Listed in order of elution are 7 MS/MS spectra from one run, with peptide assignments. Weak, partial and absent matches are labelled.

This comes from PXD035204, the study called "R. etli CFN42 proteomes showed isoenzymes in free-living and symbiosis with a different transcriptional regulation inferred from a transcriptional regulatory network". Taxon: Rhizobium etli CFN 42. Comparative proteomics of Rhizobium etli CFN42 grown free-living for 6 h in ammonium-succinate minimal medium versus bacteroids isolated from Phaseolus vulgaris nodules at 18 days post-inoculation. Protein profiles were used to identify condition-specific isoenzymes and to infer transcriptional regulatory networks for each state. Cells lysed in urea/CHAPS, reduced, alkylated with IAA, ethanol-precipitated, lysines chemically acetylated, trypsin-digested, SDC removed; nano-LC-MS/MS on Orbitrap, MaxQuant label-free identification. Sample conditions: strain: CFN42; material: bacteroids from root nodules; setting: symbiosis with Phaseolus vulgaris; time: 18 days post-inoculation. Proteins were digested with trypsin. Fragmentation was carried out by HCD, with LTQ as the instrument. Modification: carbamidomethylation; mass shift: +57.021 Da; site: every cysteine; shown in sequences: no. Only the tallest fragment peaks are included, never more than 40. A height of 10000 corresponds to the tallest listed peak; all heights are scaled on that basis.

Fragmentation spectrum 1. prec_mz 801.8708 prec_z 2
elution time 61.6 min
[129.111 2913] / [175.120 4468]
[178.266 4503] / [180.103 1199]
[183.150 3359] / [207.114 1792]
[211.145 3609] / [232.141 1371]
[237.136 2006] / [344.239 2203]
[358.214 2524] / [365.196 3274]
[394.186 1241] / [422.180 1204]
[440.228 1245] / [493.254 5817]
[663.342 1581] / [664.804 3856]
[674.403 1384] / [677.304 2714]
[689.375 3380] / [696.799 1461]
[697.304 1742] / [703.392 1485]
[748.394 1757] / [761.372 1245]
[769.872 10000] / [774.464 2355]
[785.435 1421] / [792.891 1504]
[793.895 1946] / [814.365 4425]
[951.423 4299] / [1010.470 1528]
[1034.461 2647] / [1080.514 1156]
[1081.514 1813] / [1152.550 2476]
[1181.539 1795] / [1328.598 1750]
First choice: PIFFM[+15.9949]HHCNIDR (high, 99%)
Mass error: +2.4 ppm
Precursor neutral mass: 1601.727 Da
Peaks accounted for:
* 175.120 = y1
* 183.150 = a2
* 211.145 = b2
* 358.214 = b3
* 664.804 = y10-CH4SO++
* 677.304 = y5
* 696.799 = y10++
* 697.304 = y10++ isotope
* 769.872 = p-CH4SO++
* 814.365 = y6
* 951.423 = y7
* 1034.461 = y8-CH4SO
* 1328.598 = y10-CH4SO

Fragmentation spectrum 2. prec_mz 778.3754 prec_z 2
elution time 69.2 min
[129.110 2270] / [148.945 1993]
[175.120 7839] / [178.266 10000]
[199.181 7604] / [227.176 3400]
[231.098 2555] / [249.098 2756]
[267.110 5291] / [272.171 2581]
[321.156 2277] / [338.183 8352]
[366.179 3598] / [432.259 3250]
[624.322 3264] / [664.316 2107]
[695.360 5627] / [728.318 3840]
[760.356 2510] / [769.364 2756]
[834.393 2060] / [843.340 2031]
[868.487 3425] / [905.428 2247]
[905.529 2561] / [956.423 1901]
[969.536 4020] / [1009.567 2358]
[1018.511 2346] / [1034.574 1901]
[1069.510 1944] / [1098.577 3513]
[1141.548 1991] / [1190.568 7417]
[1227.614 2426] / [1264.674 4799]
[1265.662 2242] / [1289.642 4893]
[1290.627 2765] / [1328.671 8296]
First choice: EHVGDLAQ[+0.9840]NTDLSR (low, 50%); alternatively EHVGDLAQN[+0.9840]TDLSR (very low, 30%); alternatively other (very low, 20%)
Positional isomers that this scan does not fully resolve.
Precursor neutral mass: 1554.736 Da
Peaks accounted for for the leading candidate:
* 175.120 = y1
* 249.098 = b2-H2O
* 267.110 = b2
* 338.183 = a3
* 366.179 = b3
* 769.364 = p-H2O++
* 834.393 = y7
* 905.428 = y8
* 1018.511 = y9
* 1190.568 = y11
* 1289.642 = y12

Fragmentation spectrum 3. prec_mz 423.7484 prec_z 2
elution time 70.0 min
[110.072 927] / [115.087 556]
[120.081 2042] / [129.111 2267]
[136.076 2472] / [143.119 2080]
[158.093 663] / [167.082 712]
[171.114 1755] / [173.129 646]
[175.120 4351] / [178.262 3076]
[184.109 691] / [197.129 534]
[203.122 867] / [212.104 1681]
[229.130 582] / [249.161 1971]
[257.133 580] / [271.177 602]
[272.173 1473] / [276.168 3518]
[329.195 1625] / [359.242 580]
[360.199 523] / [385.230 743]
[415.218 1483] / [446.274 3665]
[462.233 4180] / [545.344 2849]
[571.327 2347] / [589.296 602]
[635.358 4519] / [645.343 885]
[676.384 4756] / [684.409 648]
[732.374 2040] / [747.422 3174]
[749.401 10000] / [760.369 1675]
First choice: VAMVSALR (high, 99%)
Mass error: +3.5 ppm
Precursor neutral mass: 845.482 Da
Peaks accounted for:
* 143.119 = a2
* 158.093 = y1-NH3
* 171.114 = b2
* 175.120 = y1
* 271.177 = y2-NH3
* 359.242 = y3
* 446.274 = y4
* 545.344 = y5
* 676.384 = y6
* 747.422 = y7

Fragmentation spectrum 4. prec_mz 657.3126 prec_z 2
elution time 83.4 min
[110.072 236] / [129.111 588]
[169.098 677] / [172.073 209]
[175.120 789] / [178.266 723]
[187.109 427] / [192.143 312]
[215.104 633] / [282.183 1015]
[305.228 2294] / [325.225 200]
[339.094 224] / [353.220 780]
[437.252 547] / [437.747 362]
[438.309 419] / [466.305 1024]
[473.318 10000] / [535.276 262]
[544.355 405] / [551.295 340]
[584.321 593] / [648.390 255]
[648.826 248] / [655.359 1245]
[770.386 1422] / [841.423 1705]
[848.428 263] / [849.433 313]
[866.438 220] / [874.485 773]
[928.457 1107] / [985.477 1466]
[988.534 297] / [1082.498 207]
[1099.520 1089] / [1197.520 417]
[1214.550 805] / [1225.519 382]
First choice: VDNGSADAFYVR (high, 99%)
Mass error: +4.5 ppm
Precursor neutral mass: 1312.611 Da
Peaks accounted for:
* 175.120 = y1
* 187.109 = a2
* 215.104 = b2
* 437.252 = y3
* 584.321 = y4
* 655.359 = y5
* 770.386 = y6
* 841.423 = y7
* 928.457 = y8
* 985.477 = y9
* 1082.498 = y10-NH3
* 1099.520 = y10
* 1197.520 = y11-NH3
* 1214.550 = y11

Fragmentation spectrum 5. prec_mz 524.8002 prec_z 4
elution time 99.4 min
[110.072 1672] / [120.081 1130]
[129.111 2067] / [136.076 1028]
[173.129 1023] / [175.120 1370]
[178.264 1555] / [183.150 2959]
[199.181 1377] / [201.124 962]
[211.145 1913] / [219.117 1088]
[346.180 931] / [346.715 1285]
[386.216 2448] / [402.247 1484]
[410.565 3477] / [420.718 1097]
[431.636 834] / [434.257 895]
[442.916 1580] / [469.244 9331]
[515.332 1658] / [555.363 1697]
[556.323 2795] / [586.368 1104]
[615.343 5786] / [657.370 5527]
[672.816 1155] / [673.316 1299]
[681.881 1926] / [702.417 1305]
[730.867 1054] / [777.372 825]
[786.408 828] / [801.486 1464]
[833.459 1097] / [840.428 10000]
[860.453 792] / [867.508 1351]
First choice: RATLLHLATHDPLTGLPNR (fairly high, 90%)
Mass error: +3.2 ppm
Precursor neutral mass: 2095.172 Da
Peaks accounted for:
* 110.072 = immonium H
* 175.120 = y1
* 346.715 = b6++
* 386.216 = y3
* 410.565 = b11+++
* 434.257 = y8++
* 442.916 = b12+++
* 555.363 = b5
* 556.323 = y5
* 615.343 = b11++
* 657.370 = y6
* 867.508 = y8

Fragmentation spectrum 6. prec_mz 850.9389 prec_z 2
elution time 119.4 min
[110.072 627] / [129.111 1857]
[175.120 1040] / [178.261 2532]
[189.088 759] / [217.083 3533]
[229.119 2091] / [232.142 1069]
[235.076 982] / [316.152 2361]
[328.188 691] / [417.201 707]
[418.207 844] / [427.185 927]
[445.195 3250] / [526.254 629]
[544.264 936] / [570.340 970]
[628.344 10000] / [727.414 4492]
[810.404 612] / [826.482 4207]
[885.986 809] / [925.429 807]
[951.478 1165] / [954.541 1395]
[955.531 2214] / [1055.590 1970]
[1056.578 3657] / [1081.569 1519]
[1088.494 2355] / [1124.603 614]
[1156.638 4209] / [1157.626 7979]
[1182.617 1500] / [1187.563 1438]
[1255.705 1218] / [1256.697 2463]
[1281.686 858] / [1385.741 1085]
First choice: SEVEVTTQ[+0.9840]VVPLGEGR (fairly high, 90%)
Mass error: +0.2 ppm
Precursor neutral mass: 1699.863 Da
Peaks accounted for:
* 175.120 = y1
* 189.088 = a2
* 217.083 = b2
* 229.119 = internal-EV
* 232.142 = y2
* 316.152 = b3
* 328.188 = internal-VEV
* 417.201 = a4
* 418.207 = y4
* 427.185 = b4-H2O
* 445.195 = b4
* 526.254 = b5-H2O
* 544.264 = b5
* 628.344 = y6
* 727.414 = y7
* 826.482 = y8
* 955.531 = y9
* 1056.578 = y10
* 1157.626 = y11
* 1256.697 = y12
* 1385.741 = y13

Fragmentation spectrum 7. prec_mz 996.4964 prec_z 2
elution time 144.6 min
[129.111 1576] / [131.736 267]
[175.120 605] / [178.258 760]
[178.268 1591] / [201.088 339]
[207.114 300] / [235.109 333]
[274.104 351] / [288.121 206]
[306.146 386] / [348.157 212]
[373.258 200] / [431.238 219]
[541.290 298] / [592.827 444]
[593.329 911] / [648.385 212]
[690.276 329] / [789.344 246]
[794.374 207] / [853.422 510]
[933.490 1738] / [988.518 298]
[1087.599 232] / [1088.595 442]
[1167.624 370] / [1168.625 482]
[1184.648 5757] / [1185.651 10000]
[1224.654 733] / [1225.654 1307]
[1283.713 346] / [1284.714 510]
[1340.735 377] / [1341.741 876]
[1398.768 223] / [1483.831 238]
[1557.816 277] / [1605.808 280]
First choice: SFAESEGVPPAEFVLQQR via the M+1 peak (fairly high, 90%)
Precursor neutral mass: 1990.978 Da (M+1 peak)
Peaks accounted for:
* 175.120 = y1
* 207.114 = a2
* 235.109 = b2
* 274.104 = internal-SEG
* 288.121 = internal-AES
* 306.146 = b3
* 348.157 = internal-FAE
* 431.238 = y3
* 592.827 = y10++
* 593.329 = y10++ isotope
* 690.276 = b7-H2O
* 789.344 = b8-H2O
* 1087.599 = y9
* 1088.595 = y9 isotope
* 1167.624 = y10-NH3
* 1168.625 = y10-NH3 isotope
* 1184.648 = y10
* 1185.651 = y10 isotope
* 1283.713 = y11
* 1284.714 = y11 isotope
* 1340.735 = y12
* 1341.741 = y12 isotope